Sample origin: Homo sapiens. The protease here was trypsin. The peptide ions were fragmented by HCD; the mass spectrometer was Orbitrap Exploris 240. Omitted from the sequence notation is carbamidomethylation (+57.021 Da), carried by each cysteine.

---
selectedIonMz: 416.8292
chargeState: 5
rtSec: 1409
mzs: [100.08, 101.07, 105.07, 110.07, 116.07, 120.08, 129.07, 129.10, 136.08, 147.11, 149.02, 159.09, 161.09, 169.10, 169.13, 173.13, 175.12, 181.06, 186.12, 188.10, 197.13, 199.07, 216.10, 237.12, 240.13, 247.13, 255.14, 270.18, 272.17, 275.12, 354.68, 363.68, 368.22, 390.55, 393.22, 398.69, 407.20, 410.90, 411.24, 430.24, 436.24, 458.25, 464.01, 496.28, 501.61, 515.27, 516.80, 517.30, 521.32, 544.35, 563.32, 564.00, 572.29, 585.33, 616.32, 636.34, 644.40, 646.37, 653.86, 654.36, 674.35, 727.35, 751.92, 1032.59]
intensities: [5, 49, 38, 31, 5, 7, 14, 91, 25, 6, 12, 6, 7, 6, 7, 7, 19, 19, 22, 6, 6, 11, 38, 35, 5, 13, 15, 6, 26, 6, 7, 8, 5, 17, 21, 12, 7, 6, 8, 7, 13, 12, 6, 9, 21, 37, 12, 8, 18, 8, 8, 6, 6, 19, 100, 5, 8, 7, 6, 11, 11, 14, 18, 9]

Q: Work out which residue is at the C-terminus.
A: R = arginine.

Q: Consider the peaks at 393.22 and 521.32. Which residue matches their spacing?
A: Difference 128.10, in line with lysine (K) (residue mass 128.09).

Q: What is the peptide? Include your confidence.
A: GATYGKPVHHGVNQLKFAR
Estimated confidence: very strong
Alternatives: none

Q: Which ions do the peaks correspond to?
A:
- 175.12: y1 +R
- 393.22: y3 +FA
- 521.32: y4 +K
- 1032.59: y9
- 516.80: y9(2+)
- 585.33: y10(2+) +H
- 390.55: y10(3+)
- 653.86: y11(2+) +H
- 436.24: y11(3+)
- 751.92: y13(2+) +PV
- 501.61: y13(3+)
- 563.32: y15(3+) +GK
- 129.07: b2 +GA
- 101.07: a2
- 110.07: H immonium
- 120.08: F immonium
- 136.08: Y immonium

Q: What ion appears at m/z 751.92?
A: Peak m/z 751.92 -> y13(2+): the last 13 residues (PVHHGVNQLKFAR), charge 2+.

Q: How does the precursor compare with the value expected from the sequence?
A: The calculated m/z equals 416.8298; accordingly, the error equals -1.4 ppm.

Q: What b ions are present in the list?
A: b2.